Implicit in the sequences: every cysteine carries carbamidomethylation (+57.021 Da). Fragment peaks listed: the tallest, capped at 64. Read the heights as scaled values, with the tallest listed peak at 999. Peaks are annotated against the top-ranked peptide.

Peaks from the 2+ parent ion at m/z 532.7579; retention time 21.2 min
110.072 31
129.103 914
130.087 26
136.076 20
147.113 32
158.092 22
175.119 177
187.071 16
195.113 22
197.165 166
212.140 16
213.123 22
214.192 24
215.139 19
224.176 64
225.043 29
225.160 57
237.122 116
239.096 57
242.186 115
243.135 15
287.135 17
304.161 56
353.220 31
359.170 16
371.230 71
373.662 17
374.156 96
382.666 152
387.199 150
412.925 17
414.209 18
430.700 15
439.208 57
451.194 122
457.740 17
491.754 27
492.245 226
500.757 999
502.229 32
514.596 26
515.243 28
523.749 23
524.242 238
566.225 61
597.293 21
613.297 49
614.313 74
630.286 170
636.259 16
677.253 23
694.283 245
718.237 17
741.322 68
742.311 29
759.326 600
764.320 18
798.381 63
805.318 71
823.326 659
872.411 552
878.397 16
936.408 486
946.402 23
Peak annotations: 175.119 y1 +R, 304.161 y2 +E, 451.194 y3 +M[Oxidation], 566.225 y4 +D, 694.283 y5 +Q, 823.326 y6 +E, 936.408 y7 +L, 242.186 b2 +KL, 371.230 b3 +E, 614.313 b5 +QD, 158.092 y1-NH3, 287.135 y2-NH3, 387.199 y3-CH4SO, 502.229 y4-CH4SO, 630.286 y5-CH4SO, 677.253 y5-NH3, 759.326 y6-CH4SO, 805.318 y6-H2O, 872.411 y7-CH4SO, 224.176 b2-H2O, 225.160 b2-NH3, 353.220 b3-H2O, 597.293 b5-NH3, 214.192 a2, 500.757 precursor-CH4SO^2+, 523.749 precursor-H2O^2+, 524.242 precursor-NH3^2+
Proposed peptide: KLEQDM[Oxidation]ER - 99%
Modified residues: oxidation on M6
Elemental formula: C42H73N13O17S
Mass error: +4.2 ppm
Matched intensity: 67%
Backbone bonds with an ion: 7 of 7
From protein: Zinc finger CCCH domain-containing protein 15 (ZC3H15, Q8WU90)
Taxon: Homo sapiens
Precursor neutral mass: 1063.501 Da

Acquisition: Sample source (organism): Homo sapiens. Ions fragmented via HCD.